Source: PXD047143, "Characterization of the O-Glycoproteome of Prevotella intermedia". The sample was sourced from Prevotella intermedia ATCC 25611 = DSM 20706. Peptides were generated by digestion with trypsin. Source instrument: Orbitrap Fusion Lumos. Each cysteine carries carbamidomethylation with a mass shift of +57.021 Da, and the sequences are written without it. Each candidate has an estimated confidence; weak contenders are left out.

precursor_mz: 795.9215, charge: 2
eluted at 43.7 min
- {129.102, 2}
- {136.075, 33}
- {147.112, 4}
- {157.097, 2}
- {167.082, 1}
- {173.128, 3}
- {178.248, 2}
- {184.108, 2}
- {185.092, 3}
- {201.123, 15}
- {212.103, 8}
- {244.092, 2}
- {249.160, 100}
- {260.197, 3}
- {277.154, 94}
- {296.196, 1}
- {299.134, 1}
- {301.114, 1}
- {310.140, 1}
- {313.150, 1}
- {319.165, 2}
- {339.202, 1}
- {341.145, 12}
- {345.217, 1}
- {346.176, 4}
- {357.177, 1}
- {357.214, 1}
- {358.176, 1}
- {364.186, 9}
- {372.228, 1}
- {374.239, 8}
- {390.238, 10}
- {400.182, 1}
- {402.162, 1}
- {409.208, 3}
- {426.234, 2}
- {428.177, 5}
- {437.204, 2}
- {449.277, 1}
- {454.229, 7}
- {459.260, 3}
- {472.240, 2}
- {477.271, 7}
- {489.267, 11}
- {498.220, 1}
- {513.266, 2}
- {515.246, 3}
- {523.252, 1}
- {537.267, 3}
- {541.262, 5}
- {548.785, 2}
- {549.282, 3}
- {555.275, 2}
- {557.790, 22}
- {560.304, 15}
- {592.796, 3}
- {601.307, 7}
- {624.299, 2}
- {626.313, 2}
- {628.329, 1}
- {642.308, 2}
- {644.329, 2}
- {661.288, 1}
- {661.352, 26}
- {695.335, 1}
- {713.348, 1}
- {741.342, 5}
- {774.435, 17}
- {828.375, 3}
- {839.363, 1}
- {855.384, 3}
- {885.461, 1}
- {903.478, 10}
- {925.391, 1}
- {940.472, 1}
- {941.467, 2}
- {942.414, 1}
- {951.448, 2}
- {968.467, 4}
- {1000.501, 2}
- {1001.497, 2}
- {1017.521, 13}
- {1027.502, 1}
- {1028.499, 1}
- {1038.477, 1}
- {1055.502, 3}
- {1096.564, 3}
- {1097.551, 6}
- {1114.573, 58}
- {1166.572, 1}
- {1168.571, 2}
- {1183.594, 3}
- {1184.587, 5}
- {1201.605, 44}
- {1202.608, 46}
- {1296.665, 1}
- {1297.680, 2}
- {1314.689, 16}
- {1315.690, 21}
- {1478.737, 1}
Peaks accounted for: 147.112 -> y1 +K | 260.197 -> y2 +L | 374.239 -> y3 +N | 489.267 -> y4 +D | 560.304 -> y5 +A | 661.352 -> y6 +T | 774.435 -> y7 +L | 903.478 -> y8 +E | 1017.521 -> y9 +N | 1114.573 -> y10 +P | 557.790 -> y10^2+ | 1201.605 -> y11 +S | 601.307 -> y11^2+ | 1314.689 -> y12 +I | 277.154 -> b2 +LY | 390.238 -> b3 +I | 477.271 -> b4 +S | 129.102 -> y1-H2O | 357.214 -> y3-NH3 | 472.240 -> y4-NH3 | 644.329 -> y6-NH3 | 885.461 -> y8-H2O | 1000.501 -> y9-NH3 | 1096.564 -> y10-H2O | 1097.551 -> y10-NH3 | 548.785 -> y10-H2O^2+ | 549.282 -> y10-NH3^2+ | 1183.594 -> y11-H2O | 1184.587 -> y11-NH3 | 592.796 -> y11-NH3^2+ | 372.228 -> b3-H2O | 459.260 -> b4-H2O | 249.160 -> a2 | 449.277 -> a4 | 157.097 -> internal SP-CO | 167.082 -> internal SP-H2O | 173.128 -> internal IS-CO | 184.108 -> internal PN-CO | 185.092 -> internal SP | 201.123 -> internal IS | 212.103 -> internal PN | 244.092 -> internal NE | 299.134 -> internal SPN | 301.114 -> internal ADN | 341.145 -> internal PNE | 346.176 -> internal YIS-H2O | 357.177 -> internal NEL | 364.186 -> internal YIS | 402.162 -> internal TADN | 428.177 -> internal SPNE | 454.229 -> internal PNEL | 555.275 -> internal PNELT | 626.313 -> internal PNELTA | 136.075 -> immonium Y | 1001.497 -> y9-NH3 isotope | 1202.608 -> y11 isotope | 1315.690 -> y12 isotope
Matches:
#1 LYISPNELTADNLK	firm, 99%
Chemical formula: C71H115N17O24; Calculated monoisotopic mass: 1589.8301 Da; Mass error: -1.0 ppm; Matched intensity: 90%; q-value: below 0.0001; Observed mass: 1589.828 Da